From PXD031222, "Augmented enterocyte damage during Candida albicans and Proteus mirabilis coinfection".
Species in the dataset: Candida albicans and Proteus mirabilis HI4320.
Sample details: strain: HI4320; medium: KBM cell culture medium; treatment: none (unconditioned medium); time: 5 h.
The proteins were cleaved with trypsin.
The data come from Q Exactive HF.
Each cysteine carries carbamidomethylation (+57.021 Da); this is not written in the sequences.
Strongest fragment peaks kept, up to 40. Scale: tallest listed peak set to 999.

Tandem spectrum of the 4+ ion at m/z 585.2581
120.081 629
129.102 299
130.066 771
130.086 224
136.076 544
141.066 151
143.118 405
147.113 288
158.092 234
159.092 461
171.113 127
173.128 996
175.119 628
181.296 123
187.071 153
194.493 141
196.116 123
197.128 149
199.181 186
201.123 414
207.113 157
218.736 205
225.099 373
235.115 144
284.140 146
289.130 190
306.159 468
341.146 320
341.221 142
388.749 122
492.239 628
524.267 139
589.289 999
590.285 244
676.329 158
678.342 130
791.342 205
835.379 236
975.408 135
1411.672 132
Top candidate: TVSHSWHPENWGEDSPWMR, 0.90
Modified residues: none | Theoretical neutral mass: 2337.0021 Da | Precursor error: +0.5 ppm | Intensity explained: 54% | Bonds covered: 8 of 18 | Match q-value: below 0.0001 | Protein match: Phosphoribosylformylglycinamidine synthase (purL, B4EZW3) | Protein's organism: Proteus mirabilis | Order taken from the database: T1-V2, S3-H7, P8-E13
Fragment matches: 158.092 = y1-17, 159.092 = imm. W, 173.128 = a2, 175.119 = y1, 187.071 = internal GE, 201.123 = b2, 225.099 = internal SH, 284.140 = internal PW, 289.130 = y2-17, 306.159 = y2, 341.146 = internal PEN, 492.239 = y3, 589.289 = y4, 676.329 = y5, 791.342 = y6, 835.379 = b7